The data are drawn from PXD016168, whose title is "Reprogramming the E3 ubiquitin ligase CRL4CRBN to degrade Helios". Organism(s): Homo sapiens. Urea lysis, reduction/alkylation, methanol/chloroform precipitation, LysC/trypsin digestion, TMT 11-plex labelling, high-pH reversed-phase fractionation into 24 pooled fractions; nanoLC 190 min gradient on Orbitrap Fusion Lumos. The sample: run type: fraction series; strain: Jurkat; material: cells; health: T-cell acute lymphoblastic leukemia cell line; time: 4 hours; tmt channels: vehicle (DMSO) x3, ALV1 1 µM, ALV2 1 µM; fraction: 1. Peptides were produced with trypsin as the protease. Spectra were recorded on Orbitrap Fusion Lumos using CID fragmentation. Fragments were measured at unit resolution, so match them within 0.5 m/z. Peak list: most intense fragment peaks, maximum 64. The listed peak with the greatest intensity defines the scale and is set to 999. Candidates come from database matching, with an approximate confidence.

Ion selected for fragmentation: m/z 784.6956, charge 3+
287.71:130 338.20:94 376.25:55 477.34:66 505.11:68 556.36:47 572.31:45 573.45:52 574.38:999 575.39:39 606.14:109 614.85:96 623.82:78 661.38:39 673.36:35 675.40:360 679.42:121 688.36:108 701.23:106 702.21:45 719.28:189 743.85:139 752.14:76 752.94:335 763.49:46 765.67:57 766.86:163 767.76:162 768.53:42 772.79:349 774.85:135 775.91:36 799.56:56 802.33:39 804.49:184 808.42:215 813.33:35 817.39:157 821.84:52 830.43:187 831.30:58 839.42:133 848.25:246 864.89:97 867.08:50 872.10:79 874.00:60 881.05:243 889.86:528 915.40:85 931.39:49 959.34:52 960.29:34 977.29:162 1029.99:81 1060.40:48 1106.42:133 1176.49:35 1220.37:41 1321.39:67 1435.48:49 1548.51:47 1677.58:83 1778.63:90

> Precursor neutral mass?
With 1.00728 as the proton mass, (m/z − 1.00728) × 3 = 2351.065 Da.

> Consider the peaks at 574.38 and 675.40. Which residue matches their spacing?
Gap 101.02: threonine (T), residue mass 101.05.

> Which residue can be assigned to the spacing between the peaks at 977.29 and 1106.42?
Gap 129.13: glutamate (E), residue mass 129.04.

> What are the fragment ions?
376.25 is y1 +K[TMT6plex] | 477.34 is y2 +T | 574.38 is y3 +P | 287.71 is y3²⁺ | 675.40 is y4 +T | 338.20 is y4²⁺ | 804.49 is y5 +E | 623.82 is y9²⁺ | 688.36 is y10²⁺ +E | 752.94 is y11²⁺ +E | 817.39 is y12²⁺ +E | 874.00 is y13²⁺ +L | 505.11 is b4 | 606.14 is b5 +T | 719.28 is b6 +L | 848.25 is b7 +E | 977.29 is b8 +E | 1106.42 is b9 +E | 1220.37 is b10 +N | 1321.39 is b11 +T | 661.38 is b11²⁺ | 1435.48 is b12 +N | 1548.51 is b13 +L | 774.85 is b13²⁺ | 1677.58 is b14 +E | 839.42 is b14²⁺ | 1778.63 is b15 +T | 889.86 is b15²⁺ | 556.36 is y3-H2O | 614.85 is y9-H2O²⁺ | 679.42 is y10-H2O²⁺ | 743.85 is y11-H2O²⁺ | 808.42 is y12-H2O²⁺ | 864.89 is y13-H2O²⁺ | 915.40 is y14-H2O²⁺ | 1029.99 is y16-H2O²⁺ | 701.23 is b6-H2O | 959.34 is b8-H2O | 881.05 is b15-H2O²⁺ | 830.43 is b14-H2O²⁺ or b7-H2O | 575.39 is y3+i

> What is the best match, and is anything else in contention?
  DC[Carbamidomethyl]NDTLEEENTNLETPTK[TMT6plex]: 99%

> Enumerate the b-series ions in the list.
b4, b5, b6, b7, b8, b9, b10, b11, b12, b13, b14 and b15.